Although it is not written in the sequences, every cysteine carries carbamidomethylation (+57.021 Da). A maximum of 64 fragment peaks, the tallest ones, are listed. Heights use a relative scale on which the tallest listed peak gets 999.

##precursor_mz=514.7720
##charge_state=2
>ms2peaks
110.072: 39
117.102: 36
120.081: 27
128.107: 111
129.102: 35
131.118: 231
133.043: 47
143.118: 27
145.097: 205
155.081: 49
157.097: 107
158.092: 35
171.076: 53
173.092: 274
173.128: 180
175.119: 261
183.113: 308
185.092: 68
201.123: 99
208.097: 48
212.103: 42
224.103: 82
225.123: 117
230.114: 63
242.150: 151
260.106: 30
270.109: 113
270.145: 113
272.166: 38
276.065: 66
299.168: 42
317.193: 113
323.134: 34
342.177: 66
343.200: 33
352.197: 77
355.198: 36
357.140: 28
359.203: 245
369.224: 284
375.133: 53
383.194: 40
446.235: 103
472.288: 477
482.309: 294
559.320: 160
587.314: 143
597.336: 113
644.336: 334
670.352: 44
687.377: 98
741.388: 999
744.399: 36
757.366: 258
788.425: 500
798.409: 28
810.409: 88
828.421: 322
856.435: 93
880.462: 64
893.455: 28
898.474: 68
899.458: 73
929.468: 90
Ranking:
1. VTSPGDLPSR - 99%
Chemical formula: C43H73N13O16
Error: -0.4 ppm
Order not fixed by the main ion series: P8-S9
Matched peaks: 175.119 is y1 | 359.203 is y3 | 472.288 is y4 | 587.314 is y5 | 644.336 is y6 | 741.388 is y7 | 828.421 is y8 | 929.468 is y9 | 201.123 is b2 | 158.092 is y1-NH3 | 342.177 is y3-NH3 | 810.409 is y8-H2O | 183.113 is b2-H2O | 270.145 is b3-H2O | 173.128 is a2 | 155.081 is int(PG) | 157.097 is int(SP-CO) | 185.092 is int(SP) | 270.109 is int(PGD) | 357.140 is int(SPGD) | 383.194 is int(PGDL)

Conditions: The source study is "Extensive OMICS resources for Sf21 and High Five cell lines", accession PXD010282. Species listed for the study: Spodoptera frugiperda and Trichoplusia ni. Enzymatic digestion was performed using trypsin. Fragment m/z values are singly charged equivalents where a charge could be assigned, and as recorded otherwise.